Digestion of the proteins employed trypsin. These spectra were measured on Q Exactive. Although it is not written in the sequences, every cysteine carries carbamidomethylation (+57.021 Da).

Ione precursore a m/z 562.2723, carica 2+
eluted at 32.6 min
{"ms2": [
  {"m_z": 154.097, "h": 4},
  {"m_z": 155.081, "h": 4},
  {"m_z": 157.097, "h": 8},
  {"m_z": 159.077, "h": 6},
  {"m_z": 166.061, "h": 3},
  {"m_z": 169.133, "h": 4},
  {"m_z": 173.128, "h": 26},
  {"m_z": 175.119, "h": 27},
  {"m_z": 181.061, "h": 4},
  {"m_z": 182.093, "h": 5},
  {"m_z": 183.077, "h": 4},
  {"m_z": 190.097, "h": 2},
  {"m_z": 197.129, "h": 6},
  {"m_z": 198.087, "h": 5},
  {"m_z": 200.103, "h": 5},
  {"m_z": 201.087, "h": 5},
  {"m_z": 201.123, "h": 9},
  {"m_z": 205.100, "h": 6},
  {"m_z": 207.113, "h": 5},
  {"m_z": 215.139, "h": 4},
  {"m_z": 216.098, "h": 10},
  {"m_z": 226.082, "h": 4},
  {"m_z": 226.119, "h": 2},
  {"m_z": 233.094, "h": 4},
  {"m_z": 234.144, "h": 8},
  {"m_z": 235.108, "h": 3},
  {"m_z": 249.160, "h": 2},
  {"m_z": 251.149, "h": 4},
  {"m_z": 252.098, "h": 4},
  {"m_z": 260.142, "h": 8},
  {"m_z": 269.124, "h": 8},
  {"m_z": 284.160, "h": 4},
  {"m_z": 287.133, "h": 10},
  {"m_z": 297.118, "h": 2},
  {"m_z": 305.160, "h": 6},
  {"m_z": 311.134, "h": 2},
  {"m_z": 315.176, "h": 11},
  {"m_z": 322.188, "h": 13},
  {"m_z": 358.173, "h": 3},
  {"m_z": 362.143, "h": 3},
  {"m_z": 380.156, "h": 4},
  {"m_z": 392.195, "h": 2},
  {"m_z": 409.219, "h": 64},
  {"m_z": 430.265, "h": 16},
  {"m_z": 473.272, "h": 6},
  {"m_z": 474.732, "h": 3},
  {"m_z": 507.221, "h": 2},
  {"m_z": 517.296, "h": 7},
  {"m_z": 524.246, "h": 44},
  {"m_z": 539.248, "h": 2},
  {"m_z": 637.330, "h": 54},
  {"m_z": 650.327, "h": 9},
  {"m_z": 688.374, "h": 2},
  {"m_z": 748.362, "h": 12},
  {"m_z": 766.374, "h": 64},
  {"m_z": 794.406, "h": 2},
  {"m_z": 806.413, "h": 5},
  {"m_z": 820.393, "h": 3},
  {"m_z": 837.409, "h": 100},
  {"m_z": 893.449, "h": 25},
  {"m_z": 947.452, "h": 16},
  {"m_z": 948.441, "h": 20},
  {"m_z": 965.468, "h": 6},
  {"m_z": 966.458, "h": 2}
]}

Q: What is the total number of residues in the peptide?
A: The peptide has 10 residues.

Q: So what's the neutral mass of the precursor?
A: 1122.530 Da, the result of (m/z minus 1.00728) times 2.

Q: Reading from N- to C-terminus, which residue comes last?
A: That is arginine (R).

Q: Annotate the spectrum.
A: 175.119 = y_1, 322.188 = y_2, 409.219 = y_3, 524.246 = y_4, 637.330 = y_5, 766.374 = y_6, 837.409 = y_7, 965.468 = y_8, 159.077 = b_2, 287.133 = b_3, 358.173 = b_4, 305.160 = y_2-NH3, 392.195 = y_3-NH3, 507.221 = y_4-NH3, 748.362 = y_6-H2O, 947.452 = y_8-H2O, 948.441 = y_8-NH3, 269.124 = b_3-H2O, 183.077 = internal AE-H2O, 198.087 = internal SQ-H2O, 200.103 = internal QA, 201.087 = internal AE, 207.113 = internal SF-CO, 216.098 = internal SQ, 235.108 = internal SF

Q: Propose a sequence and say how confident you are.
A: ASQAEIDSFR
Match confidence: high, 99%

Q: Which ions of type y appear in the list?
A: y1, y2, y3, y4, y5, y6, y7 and y8.

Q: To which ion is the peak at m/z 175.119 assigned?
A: The peak at m/z 175.119 is the ion y_1, which here means the last residue (R), charge 1+.

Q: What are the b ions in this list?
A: b2, b3 and b4.